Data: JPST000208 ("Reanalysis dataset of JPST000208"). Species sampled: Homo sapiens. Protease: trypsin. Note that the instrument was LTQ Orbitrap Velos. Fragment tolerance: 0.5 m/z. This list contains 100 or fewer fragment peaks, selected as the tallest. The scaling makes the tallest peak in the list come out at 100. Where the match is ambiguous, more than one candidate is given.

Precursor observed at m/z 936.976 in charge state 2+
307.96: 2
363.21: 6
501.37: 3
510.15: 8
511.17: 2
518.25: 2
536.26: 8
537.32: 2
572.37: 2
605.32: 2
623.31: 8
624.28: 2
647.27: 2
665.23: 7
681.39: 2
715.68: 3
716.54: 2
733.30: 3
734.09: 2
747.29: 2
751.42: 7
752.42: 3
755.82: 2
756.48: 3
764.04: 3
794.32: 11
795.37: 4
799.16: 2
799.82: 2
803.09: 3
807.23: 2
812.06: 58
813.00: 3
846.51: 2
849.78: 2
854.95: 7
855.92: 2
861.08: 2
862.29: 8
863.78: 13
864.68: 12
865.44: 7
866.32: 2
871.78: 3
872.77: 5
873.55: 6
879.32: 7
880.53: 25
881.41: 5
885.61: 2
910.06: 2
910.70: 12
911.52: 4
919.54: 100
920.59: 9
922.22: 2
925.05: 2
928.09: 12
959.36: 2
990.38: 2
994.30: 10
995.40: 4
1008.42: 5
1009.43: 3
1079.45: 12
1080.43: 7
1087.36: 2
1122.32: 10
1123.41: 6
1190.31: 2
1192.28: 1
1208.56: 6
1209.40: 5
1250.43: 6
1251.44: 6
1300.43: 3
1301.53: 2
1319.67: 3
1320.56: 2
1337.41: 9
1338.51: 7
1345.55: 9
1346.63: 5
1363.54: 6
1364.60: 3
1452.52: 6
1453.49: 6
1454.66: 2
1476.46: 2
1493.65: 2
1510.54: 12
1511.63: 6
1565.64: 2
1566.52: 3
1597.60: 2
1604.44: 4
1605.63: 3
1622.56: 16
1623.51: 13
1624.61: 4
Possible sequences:
* LHGLDEEAEQKLFSEK, probability 99%
Mods: none
Matched intensity: 58%
Backbone bonds with an ion: 14 of 15
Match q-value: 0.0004
From protein: DNA replication licensing factor MCM4 (MCM4, P33991)
Protein's organism: Homo sapiens
Neutral mass: 1871.937 Da
Peak labels: y14++ = 812.06; y15++ = 880.53; y14+ = 1622.56; y14+ M+1 = 1623.51; b15++ = 863.78; y9+ = 1079.45; b13+ = 1510.54; precursor-H2O++ = 928.09; b7+ = 794.32; b9+ = 994.30; b10+ = 1122.32; y11+ = 1337.41; b12-H2O+ = 1345.55; y4+ = 510.15; y5+ = 623.31; b5+ = 536.26; y7-NH3+ = 862.29; y6+ = 751.42; y7+ = 879.32; y11+ M+1 = 1338.51; y9+ M+1 = 1080.43; b6+ = 665.23; b11+ = 1250.43; b13+ M+1 = 1511.63; b12+ = 1363.54; y12+ = 1452.52; y10+ = 1208.56; b10+ M+1 = 1123.41; y3+ = 363.21; y12+ M+1 = 1453.49; b11+ M+1 = 1251.44; y8+ = 1008.42; y10+ M+1 = 1209.40; b9+ M+1 = 995.40; b7+ M+1 = 795.37; b12+ M+1 = 1364.60; y8+ M+1 = 1009.43; y6-H2O+ = 733.30; y6+ M+1 = 752.42; y11-H2O+ = 1319.67; b5+ M+1 = 537.32; b3+ = 307.96; y5+ M+1 = 624.28; y4+ M+1 = 511.17